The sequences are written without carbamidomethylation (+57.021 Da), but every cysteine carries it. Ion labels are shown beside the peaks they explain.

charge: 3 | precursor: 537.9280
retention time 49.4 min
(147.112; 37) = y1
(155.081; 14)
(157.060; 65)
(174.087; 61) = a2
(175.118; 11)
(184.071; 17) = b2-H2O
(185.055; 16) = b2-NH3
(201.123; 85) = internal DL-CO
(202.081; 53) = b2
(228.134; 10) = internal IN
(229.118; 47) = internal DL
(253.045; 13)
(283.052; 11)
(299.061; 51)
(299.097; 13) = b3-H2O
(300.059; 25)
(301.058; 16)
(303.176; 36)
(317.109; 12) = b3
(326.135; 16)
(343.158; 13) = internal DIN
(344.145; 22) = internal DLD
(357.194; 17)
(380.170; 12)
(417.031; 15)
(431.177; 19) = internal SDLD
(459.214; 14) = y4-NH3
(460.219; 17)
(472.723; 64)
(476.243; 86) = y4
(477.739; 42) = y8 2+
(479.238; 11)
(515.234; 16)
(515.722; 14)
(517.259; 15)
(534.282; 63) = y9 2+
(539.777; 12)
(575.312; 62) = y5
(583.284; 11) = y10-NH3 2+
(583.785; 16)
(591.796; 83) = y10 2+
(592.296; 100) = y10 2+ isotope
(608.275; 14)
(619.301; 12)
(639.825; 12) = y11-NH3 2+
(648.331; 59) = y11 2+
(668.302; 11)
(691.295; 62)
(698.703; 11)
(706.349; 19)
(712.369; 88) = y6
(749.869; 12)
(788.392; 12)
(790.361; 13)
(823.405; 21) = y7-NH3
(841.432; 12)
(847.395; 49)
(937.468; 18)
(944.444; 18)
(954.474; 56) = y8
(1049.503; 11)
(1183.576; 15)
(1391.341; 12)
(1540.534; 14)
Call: NSDLDINQHVNNTK
Reliability: 0.99
Alternatives: n/a
Modifications: none | Explained intensity: 59% | Bond coverage: 9 of 13 | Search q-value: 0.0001 | Measured neutral mass: 1610.762 Da

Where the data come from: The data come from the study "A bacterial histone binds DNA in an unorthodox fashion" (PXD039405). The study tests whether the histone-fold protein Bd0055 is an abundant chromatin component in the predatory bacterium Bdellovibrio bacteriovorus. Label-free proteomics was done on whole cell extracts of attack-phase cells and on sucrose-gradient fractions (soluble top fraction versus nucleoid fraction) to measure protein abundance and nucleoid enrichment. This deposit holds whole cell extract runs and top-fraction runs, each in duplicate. The sample: organism: Bdellovibrio bacteriovorus; material: cells; extract: whole cell extract; method: Q Exactive, HCD, 120 min gradient. Digestion was done with trypsin. Fragment ions were generated by HCD.